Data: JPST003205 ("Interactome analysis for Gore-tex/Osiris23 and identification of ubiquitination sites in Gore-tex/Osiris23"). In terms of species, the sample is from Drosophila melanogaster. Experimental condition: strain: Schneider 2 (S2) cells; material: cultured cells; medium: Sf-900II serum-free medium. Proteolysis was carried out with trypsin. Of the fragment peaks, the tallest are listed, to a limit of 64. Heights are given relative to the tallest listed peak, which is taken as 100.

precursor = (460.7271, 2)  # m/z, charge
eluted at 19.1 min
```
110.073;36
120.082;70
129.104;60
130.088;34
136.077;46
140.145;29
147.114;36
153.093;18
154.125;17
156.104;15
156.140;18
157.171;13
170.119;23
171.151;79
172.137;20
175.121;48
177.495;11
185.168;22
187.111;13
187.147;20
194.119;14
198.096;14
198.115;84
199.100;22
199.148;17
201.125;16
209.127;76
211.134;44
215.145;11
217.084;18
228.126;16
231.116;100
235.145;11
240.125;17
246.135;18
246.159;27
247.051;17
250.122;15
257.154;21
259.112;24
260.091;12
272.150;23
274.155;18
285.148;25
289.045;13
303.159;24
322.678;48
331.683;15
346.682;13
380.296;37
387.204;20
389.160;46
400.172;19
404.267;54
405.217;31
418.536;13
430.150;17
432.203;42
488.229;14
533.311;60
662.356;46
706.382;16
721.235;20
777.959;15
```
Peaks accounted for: 147.114 [y1]; 404.267 [y3]; 533.311 [y4]; 662.356 [y5]; 331.683 [y5++]; 405.217 [y6++]; 259.112 [b2]; 129.104 [y1-H2O]; 130.088 [y1-NH3]; 322.678 [y5-H2O++]; 231.116 [a2]; 387.204 [int ETR]; 120.082 [imm(F)]
Possible peptides:
* (pyro)-QFEETRK, probability 98%
Modified residues: cyclisation to pyroglutamate on the N-terminus
Matched intensity: 32%
Bond coverage: 5 of 6
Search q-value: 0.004
Protein's organism: Drosophila melanogaster
Residues whose order the peaks leave open: T5-R6